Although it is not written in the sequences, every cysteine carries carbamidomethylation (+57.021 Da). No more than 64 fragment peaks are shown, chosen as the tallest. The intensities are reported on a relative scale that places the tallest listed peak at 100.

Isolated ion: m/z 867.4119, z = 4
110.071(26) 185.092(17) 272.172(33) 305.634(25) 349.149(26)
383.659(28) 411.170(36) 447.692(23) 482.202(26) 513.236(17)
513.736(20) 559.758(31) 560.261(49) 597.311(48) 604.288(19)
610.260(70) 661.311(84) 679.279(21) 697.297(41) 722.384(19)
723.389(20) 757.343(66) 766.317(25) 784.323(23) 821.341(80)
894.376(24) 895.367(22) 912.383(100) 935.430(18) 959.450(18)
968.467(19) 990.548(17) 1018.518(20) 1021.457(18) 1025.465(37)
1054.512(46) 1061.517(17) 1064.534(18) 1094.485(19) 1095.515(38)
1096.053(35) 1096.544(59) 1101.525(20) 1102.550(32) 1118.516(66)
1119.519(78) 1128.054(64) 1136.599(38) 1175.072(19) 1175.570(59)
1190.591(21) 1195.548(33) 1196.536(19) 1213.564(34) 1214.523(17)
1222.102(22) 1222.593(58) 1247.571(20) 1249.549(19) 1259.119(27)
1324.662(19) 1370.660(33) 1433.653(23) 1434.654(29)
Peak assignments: 272.17 = y2 +PR, 604.29 = y5 +GQM[Oxidation], 661.31 = y6 +G, 821.34 = y7 +C, 1021.46 = y9 +SL, 1118.52 = y10 +P, 559.76 = y10++, 1433.65 = y13 +SVE, 482.20 = b5, 610.26 = b6 +Q, 305.63 = b6++, 697.30 = b7 +S, 349.15 = b7++, 784.32 = b8 +S, 912.38 = b9 +Q, 1025.47 = b10 +L, 513.24 = b10++, 1175.07 = b23++, 597.31 = y6-CH4SO, 757.34 = y7-CH4SO, 1054.51 = y10-CH4SO, 679.28 = b7-H2O, 766.32 = b8-H2O, 383.66 = b8-H2O++, 894.38 = b9-H2O, 447.69 = b9-H2O++, 1094.49 = b11-H2O, 1195.55 = b12-H2O, 959.45 = b19-NH3++, 185.09 = PS internal, 110.07 = immonium H, 513.74 = b10++ iso1, 1119.52 = y10 iso1, 1434.65 = y13 iso1
Putative peptide: HGSEAQSSQLSTPSSLLSHVSVEPSLCGGQM[Oxidation]PR (0.99)
PTMs: oxidation on M31
Precursor mass error: -2.0 ppm
Share of listed intensity explained: 59%
Taxon: Toxoplasma gondii
Order not shown by the fragments: H1-A5, S11-V20, S21-E23, S25-L26, G29-M31, P32-R33

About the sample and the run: Material from Toxoplasma gondii ME49 was analysed. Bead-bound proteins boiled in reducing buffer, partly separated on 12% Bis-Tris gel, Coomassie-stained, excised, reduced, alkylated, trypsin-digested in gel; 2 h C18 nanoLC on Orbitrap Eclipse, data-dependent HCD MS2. Sample conditions: strain: ME49; extract: in-gel tryptic digest. The peptides result from digestion with trypsin. The mass spectrometer was Orbitrap Eclipse.